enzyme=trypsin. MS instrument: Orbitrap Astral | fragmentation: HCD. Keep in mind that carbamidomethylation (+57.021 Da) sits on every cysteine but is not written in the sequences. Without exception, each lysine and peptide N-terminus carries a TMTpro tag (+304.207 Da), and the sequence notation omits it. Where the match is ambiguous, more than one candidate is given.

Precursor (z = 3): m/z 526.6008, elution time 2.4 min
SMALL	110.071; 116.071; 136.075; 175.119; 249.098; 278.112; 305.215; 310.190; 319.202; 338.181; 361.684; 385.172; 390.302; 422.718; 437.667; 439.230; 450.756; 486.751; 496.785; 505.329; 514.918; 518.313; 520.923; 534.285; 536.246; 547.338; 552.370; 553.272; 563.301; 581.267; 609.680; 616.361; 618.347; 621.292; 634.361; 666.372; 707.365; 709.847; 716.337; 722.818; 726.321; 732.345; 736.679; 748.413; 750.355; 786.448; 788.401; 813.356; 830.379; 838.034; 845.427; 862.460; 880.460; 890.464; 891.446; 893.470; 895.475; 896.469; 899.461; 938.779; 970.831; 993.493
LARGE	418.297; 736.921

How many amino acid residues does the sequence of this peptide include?
Its length is 10 residues.

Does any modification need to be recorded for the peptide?
No, none to report.

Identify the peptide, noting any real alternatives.
LESNNYNTYR (secure, 99%)

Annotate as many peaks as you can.
136.075 -> immonium Y | 175.119 -> y1 | 278.112 -> internal NY | 305.215 -> intact tag | 338.181 -> y2 | 390.302 -> a1 | 418.297 -> b1 | 439.230 -> y3 | 520.923 -> parent-NH3(3+) | 536.246 -> y4-NH3 | 547.338 -> b2 | 553.272 -> y4 | 616.361 -> b3-H2O | 716.337 -> y5 | 748.413 -> b4 | 813.356 -> y6-NH3 | 830.379 -> y6 | 845.427 -> b5-NH3 | 862.460 -> b5

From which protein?
Fibroblast growth factor 2 (FGF2, P09038), residues 240 to 249.

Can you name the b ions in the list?
b1, b2, b4 and b5.

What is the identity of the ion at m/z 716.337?
You are looking at y5 at m/z 716.337, which corresponds to the last 5 residues (YNTYR), charge 1+.

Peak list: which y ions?
y1, y2, y3, y4, y5 and y6.